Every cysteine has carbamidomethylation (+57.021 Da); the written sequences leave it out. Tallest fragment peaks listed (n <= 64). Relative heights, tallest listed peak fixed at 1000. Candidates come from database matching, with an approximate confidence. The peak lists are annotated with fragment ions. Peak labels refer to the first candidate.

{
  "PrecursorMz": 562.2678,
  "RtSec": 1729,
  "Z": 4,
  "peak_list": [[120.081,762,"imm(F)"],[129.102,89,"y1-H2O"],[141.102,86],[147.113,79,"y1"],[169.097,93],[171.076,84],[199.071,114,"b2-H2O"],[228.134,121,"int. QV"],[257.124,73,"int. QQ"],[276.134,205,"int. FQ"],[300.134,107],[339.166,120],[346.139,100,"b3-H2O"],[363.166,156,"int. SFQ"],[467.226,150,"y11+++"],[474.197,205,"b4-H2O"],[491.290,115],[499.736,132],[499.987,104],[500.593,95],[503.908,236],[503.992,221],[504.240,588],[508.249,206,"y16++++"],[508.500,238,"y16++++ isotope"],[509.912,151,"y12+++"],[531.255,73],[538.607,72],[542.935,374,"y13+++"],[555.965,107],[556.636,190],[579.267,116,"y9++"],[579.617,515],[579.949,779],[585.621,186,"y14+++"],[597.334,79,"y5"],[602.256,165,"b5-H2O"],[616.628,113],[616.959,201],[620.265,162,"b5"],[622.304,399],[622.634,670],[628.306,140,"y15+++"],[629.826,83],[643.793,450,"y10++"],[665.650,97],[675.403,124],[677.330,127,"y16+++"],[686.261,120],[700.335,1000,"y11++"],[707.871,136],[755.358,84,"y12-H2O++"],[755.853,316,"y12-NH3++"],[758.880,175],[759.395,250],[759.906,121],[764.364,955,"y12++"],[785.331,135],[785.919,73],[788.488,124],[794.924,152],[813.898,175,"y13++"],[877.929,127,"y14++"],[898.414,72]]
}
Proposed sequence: ESFQQVQLERDECAEHLK, 0.99
Modifications: only the fixed ones
Chemical formula: C94H148N28O34S
Monoisotopic mass: 2245.0433 Da
Matched intensity: 51%
Bond coverage: 10 of 17
Order not shown by the fragments: E1-S2, R10-C13, A14-L17

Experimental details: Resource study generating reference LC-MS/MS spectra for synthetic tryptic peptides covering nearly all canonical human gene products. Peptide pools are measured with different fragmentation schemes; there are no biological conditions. Sample conditions: run type: standard. Fragment ions were generated by HCD. Material: synthetic peptides.